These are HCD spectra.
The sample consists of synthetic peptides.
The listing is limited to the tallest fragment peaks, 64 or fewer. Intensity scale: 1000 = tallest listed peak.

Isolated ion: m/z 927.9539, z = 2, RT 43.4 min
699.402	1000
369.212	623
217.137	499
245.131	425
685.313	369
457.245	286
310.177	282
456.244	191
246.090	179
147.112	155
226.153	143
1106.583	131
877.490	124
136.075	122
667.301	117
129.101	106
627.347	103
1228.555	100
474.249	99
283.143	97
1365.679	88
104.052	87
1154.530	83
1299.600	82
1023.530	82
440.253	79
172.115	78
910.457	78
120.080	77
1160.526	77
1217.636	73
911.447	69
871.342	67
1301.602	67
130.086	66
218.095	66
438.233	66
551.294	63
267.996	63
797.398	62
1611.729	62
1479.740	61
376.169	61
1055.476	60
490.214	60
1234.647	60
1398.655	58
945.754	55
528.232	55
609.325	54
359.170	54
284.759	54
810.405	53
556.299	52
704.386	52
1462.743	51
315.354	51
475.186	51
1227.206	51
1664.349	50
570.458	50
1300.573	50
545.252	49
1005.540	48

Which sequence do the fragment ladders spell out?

In neutral form, the 2+ precursor at m/z 927.9539 has a mass of 1853.893 Da.

y series | from C-terminus | start H2O + H+ (19.018):
y1 147.112: +128.094 = K
y2 310.177: +163.065 = Y
y3 457.245: +147.068 = F
y5 627.347: +170.102 = a gap, perhaps A + V, or G + L/I
y7 877.490: +250.143 = a gap, perhaps H + L/I
y8 1005.540: +128.050 = Q
y9 1106.583: +101.043 = T
y10 1234.647: +128.064 = Q
y11 1365.679: +131.032 = M
y12 1479.740: +114.061 = N
How far from the last y ion to MH+? 375.16 = unidentified residues

b series, N-terminal residue first, counted from a proton (1.007):
b2 245.131: +244.124 = a gap, perhaps F + P, or L/I + M
b3 376.169: +131.038 = M
b4 490.214: +114.045 = N
b(n) 1228.555: +738.341 = unidentified residues
b(n) 1299.600: +71.045 = A
b(n) 1398.655: +99.055 = V
Gap between the last b ion and the whole peptide (MH+, less water): 438.23 = unidentified residues

Sequence with mass gaps: (244.124 Da)MNMQTQ(250.143 Da)AVFYK.

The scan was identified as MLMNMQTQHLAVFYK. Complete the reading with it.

The gap of 244.124 is ML, calculated 244.125.
The gap of 250.143 is HL, calculated 250.143.
The whole peptide comes to 1853.899 Da, against 1853.893 measured.

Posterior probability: 99%
Fragment assignments: {"a2": 217.137, "b2": 245.131, "y3": 457.245, "y2": 310.177, "y1": 147.112, "y9": 1106.583, "y7": 877.490, "immonium Y": 136.075, "y1-H2O": 129.101, "y5": 627.347, "b10": 1228.555, "y11": 1365.679, "immonium M": 104.052, "b11": 1299.600, "immonium F": 120.080, "y10-NH3": 1217.636, "y1-NH3": 130.086, "y12": 1479.740, "b3": 376.169, "b4": 490.214, "y10": 1234.647, "b12": 1398.655, "y10-NH3^2+": 609.325, "y12-NH3": 1462.743, "y8": 1005.540}